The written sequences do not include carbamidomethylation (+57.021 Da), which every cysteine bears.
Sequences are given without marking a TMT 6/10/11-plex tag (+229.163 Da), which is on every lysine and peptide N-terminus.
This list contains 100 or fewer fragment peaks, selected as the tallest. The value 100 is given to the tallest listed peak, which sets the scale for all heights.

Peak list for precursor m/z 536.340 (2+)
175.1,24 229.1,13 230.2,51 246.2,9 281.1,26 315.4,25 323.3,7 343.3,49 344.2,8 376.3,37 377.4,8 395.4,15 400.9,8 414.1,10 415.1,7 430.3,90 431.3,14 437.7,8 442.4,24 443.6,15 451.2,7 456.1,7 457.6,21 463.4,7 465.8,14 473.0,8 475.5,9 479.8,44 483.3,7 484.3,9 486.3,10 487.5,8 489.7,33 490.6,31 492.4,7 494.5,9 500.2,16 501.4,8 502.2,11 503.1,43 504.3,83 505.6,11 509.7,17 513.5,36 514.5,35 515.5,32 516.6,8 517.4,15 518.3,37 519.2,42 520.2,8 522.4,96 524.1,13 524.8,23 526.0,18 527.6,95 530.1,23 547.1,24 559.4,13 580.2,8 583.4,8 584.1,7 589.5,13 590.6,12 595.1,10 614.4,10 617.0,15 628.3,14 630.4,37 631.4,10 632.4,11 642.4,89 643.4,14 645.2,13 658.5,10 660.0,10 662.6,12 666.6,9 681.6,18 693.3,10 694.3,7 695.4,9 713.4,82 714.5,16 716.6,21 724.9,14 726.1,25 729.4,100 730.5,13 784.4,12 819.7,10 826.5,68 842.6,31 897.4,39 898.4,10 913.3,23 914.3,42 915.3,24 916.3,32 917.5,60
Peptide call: IVAEAIAR - 99%
Modified residues: only the fixed ones
Formula: C45[13C]4H87N12[15N]O13
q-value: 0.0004
Protein: Chromodomain-helicase-DNA-binding protein 8 (CHD8, Q9HCK8)
Residues: 464-471
Precursor neutral mass: 1070.665 Da
Residues whose order the peaks leave open: none
Assigned peaks: [(175.1, "y1"), (229.1, "y2-17"), (246.2, "y2"), (343.3, "b1"), (430.3, "y4"), (431.3, "y4 13C"), (442.4, "b2"), (513.5, "b3"), (527.6, "precursor-18^2"), (559.4, "y5"), (630.4, "y6"), (631.4, "y6 13C"), (642.4, "b4"), (643.4, "b4 13C"), (695.4, "b5-18"), (713.4, "b5"), (714.5, "b5 13C"), (729.4, "y7"), (730.5, "y7 13C"), (826.5, "b6")]

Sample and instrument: Organism: Homo sapiens. Protein digestion was performed with trypsin. Data were collected with CID fragmentation on Orbitrap Fusion. MS2 resolution: low (0.5 m/z tolerance).